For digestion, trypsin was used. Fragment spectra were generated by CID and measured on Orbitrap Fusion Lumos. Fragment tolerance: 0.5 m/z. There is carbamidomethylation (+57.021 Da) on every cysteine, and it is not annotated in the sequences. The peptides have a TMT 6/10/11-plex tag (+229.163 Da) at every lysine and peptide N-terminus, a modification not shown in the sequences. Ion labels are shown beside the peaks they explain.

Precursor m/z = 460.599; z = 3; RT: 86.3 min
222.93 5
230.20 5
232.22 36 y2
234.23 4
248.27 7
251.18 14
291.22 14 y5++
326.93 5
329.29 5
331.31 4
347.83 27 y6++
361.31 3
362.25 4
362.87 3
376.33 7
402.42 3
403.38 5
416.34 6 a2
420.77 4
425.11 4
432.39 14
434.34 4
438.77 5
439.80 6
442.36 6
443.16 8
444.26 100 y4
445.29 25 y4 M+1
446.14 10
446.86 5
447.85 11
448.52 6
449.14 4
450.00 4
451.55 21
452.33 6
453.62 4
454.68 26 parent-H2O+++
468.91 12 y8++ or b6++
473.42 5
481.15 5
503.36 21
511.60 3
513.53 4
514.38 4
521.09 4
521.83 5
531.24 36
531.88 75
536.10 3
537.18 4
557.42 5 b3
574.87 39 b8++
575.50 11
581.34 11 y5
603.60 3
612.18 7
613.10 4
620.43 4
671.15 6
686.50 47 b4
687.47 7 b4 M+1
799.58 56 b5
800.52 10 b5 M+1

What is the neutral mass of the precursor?
Result 1378.775 Da; calc: (m/z − 1.00728) × 3.

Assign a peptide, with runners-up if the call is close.
- LTIELHPDGR, probability 99%

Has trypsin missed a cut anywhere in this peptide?
It has none.